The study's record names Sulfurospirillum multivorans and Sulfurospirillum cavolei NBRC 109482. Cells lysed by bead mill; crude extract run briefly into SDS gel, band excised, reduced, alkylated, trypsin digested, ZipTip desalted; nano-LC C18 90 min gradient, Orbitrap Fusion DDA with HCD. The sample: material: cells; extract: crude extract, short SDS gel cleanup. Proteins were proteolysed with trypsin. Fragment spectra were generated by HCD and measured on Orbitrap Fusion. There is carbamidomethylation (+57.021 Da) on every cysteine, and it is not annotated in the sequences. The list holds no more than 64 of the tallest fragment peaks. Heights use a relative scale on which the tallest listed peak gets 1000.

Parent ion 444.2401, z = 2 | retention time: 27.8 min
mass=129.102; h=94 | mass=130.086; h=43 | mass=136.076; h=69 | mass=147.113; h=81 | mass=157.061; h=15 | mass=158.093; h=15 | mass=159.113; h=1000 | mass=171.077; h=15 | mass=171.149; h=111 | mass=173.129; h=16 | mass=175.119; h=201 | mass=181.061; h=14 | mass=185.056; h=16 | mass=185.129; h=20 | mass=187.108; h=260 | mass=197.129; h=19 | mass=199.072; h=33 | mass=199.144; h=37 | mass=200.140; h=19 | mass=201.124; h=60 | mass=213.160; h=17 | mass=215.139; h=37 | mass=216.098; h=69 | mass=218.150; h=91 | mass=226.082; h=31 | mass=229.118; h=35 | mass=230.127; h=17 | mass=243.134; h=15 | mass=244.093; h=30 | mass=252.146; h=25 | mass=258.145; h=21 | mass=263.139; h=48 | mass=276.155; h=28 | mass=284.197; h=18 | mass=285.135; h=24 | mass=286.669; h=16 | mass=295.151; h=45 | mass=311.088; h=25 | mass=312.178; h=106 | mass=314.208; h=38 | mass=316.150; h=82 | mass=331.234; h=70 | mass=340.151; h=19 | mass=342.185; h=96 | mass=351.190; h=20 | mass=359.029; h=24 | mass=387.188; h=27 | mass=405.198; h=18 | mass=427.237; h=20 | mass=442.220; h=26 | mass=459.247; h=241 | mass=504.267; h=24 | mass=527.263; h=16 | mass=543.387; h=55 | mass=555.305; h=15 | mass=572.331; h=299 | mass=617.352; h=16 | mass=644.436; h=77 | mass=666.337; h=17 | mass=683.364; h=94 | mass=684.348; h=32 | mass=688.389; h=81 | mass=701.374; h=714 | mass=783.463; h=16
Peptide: SVELFHR
Confidence: confident, 99%
Elemental formula: C40H62N12O11 | Calculated mass: 886.4661 Da | Precursor mass error: -0.5 ppm | Explained intensity: 69% | Bond coverage: 5 of 6 | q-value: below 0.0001 | Protein's organism: Sulfurospirillum multivorans
Fragment ions: 158.093 [y1-NH3]; 159.113 [a2]; 175.119 [y1]; 187.108 [b2]; 201.124 [VE-CO internal]; 215.139 [EL-CO internal]; 229.118 [VE internal]; 243.134 [EL internal]; 285.135 [FH internal]; 286.669 [y4++]; 295.151 [y2-NH3]; 312.178 [y2]; 316.150 [b3]; 342.185 [y5-H2O++]; 351.190 [y5++]; 442.220 [y3-NH3]; 459.247 [y3]; 527.263 [ELFH internal]; 555.305 [y4-NH3]; 572.331 [y4]; 683.364 [y5-H2O]; 684.348 [y5-NH3]; 701.374 [y5]
Likely co-fragmented peptide: VVALVEEK (2+, m/z 443.77): 147.113 [y1]; 199.144 [b2]; 276.155 [y2]; 405.198 [y3]; 504.267 [y4]; 617.352 [y5]; 688.389 [y6]